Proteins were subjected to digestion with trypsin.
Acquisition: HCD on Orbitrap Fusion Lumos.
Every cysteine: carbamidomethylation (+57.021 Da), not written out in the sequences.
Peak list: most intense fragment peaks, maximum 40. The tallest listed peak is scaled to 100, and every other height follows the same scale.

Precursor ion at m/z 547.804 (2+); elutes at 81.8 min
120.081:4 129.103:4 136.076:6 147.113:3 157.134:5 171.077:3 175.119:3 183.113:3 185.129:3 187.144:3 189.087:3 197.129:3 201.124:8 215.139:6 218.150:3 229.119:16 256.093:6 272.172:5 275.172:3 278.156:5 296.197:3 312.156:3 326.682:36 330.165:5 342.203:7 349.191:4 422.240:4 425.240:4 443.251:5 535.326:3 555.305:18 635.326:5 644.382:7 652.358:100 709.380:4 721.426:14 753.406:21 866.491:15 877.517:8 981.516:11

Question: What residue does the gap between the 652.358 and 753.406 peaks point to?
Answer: Difference 101.048, in line with threonine (T) (residue mass 101.048).

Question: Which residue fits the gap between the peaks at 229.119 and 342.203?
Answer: The difference is 113.084, which corresponds to leucine or isoleucine (L/I), residue mass 113.084.

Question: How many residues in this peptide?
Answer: Length: 9 residues.

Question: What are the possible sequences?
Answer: LDLTPPWPR
Match confidence: confident

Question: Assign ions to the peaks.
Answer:
175.119,y(1) +R
272.172,y(2) +P
555.305,y(4) +PW
278.156,y(4)(2+)
652.358,y(5) +P
326.682,y(5)(2+)
753.406,y(6) +T
866.491,y(7) +L
981.516,y(8) +D
229.119,b(2) +LD
342.203,b(3) +L
443.251,b(4) +T
635.326,y(5)-17
425.240,b(4)-18
201.124,a(2)
187.144,LT-28 internal
197.129,LT-18 internal
215.139,LT internal
312.156,DLT-18 internal
330.165,DLT internal